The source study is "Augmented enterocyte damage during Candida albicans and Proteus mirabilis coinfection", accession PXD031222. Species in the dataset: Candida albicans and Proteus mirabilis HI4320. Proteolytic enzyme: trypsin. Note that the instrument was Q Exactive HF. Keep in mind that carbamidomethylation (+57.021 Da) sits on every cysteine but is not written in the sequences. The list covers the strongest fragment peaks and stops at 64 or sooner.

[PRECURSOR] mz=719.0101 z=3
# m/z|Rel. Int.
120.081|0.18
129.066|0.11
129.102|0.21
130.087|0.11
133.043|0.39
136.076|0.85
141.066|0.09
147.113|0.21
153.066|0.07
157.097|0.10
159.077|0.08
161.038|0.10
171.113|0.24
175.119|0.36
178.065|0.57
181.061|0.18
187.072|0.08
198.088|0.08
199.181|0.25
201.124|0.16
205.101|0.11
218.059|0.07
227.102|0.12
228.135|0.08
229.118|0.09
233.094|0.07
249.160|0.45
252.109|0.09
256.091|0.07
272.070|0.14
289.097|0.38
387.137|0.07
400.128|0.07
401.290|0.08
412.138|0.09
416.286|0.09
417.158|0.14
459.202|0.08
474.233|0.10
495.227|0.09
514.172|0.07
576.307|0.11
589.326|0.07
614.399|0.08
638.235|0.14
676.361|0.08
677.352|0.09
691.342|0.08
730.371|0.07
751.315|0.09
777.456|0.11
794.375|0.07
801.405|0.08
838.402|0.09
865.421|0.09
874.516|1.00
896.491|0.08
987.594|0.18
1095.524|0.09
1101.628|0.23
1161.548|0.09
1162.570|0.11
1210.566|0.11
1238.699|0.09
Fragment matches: 133.043: a1+; 136.076: imm(Y); 175.119: y1+; 227.102: internal-PE; 228.135: internal-NL; 252.109: internal-HN; 272.070: b2-NH3+; 289.097: b2+; 387.137: internal-PEC; 400.128: b3-NH3+; 401.290: y3+; 412.138: internal-CHN; 417.158: b3+; 474.233: internal-PYNV; 514.172: b4-NH3+; 614.399: y5+; 638.235: internal-PECHN; 691.342: y11-NH3++; 751.315: internal-PECHNL; 777.456: y6+; 874.516: y7+; 987.594: y8+; 1101.628: y9+; 1238.699: y10+
Possible identities:
1. CQQNPECHNLPYNVLLR (99%)
Modifications: only the fixed ones | Elemental formula: C91H143N29O28S2 | Error: -0.7 ppm | Intensity explained: 49% | Bond coverage: 10 of 16 | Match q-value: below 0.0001 | Protein: Type IV secretion system protein (pilX11, B1VJ56) | Taxon: Proteus mirabilis | Neutral mass: 2154.008 Da